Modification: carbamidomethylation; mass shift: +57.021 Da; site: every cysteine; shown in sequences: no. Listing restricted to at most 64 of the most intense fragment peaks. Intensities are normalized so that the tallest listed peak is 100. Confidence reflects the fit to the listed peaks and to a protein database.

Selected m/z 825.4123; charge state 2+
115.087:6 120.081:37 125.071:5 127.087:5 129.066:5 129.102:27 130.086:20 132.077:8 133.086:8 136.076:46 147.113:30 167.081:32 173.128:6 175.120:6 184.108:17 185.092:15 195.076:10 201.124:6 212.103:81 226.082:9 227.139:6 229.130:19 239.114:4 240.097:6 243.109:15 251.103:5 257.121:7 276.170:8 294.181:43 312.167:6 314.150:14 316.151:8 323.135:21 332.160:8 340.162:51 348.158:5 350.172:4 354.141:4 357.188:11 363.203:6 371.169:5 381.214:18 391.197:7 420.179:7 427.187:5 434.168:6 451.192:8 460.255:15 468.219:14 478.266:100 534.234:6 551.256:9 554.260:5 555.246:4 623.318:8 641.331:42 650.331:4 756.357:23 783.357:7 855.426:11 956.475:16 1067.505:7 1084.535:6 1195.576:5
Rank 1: (+42.01)-ALPNQQTVDYPSFK
Probability correct: 99%
Runners-up: none
Modifications: acetylation on the N-terminus | Monoisotopic mass: 1648.8097 Da | Precursor mass error: +0.2 ppm | Intensity explained: 77% | Backbone bonds with an ion: 10 of 13 | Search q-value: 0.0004 | Observed mass: 1648.810 Da | Order taken from the database: A1-L2, P3-Q5
Fragment annotation: imm. F = 120.08, y1-H2O = 129.10, y1-NH3 = 130.09, imm. Y = 136.08, y1 = 147.11, PS-H2O internal = 167.08, TV-CO internal = 173.13, PN-CO internal = 184.11, PS internal = 185.09, TV internal = 201.12, PN internal = 212.10, b2 = 227.14, NQ internal = 243.11, y2-H2O = 276.17, y2 = 294.18, PSF-H2O internal = 314.15, TVD internal = 316.15, PSF internal = 332.16, PNQ internal = 340.16, YPS internal = 348.16, y3-H2O = 363.20, NQQ internal = 371.17, y3 = 381.21, y4-H2O = 460.26, PNQQ internal = 468.22, y4 = 478.27, y5-H2O = 623.32, y5 = 641.33, y6 = 756.36, y7 = 855.43, y8 = 956.48, y9-NH3 = 1067.51, y9 = 1084.54, y10-NH3 = 1195.58

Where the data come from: Proteolysis: trypsin. How were the ions fragmented? By HCD.